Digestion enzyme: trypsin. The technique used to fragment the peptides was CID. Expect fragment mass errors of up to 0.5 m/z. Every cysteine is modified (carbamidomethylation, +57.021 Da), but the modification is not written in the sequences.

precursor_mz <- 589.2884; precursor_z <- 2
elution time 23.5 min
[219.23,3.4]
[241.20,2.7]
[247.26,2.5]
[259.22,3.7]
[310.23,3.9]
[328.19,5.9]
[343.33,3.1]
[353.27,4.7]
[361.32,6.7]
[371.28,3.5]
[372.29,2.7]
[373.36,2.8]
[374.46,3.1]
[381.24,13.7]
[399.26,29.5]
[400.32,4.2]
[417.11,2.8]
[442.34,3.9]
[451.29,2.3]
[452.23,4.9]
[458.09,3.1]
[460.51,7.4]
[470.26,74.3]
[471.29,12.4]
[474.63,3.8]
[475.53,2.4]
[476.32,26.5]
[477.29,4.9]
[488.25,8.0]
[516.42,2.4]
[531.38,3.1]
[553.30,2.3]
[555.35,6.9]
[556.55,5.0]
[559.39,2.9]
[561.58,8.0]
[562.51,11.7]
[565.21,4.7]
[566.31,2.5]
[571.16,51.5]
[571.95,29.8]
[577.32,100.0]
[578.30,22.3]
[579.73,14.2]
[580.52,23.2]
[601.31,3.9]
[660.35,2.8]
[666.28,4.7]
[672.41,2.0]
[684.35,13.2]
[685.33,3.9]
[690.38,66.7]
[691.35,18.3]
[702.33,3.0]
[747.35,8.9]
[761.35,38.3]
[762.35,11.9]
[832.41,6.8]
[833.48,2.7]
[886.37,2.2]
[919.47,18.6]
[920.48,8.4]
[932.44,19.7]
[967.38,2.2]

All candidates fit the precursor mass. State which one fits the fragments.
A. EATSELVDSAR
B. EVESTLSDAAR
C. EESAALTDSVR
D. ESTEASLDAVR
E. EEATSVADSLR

Final answer: C, EESAALTDSVR.

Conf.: high, 99%
Labelled peaks:
- 361.32: y_3
- 476.32: y_4
- 577.32: y_5
- 690.38: y_6
- 761.35: y_7
- 381.24: y_7^2
- 832.41: y_8
- 919.47: y_9
- 259.22: b_2
- 417.11: b_4
- 488.25: b_5
- 601.31: b_6
- 702.33: b_7
- 559.39: y_5-H2O
- 672.41: y_6-H2O
- 241.20: b_2-H2O
- 328.19: b_3-H2O
- 399.26: b_4-H2O
- 470.26: b_5-H2O
- 684.35: b_7-H2O
- 886.37: b_9-H2O
- 580.52: parent-H2O^2
- 400.32: b_4-H2O M+1
- 471.29: b_5-H2O M+1
- 477.29: y_4 M+1
- 578.30: y_5 M+1
- 685.33: b_7-H2O M+1
- 691.35: y_6 M+1
- 762.35: y_7 M+1
- 833.48: y_8 M+1
- 920.48: y_9 M+1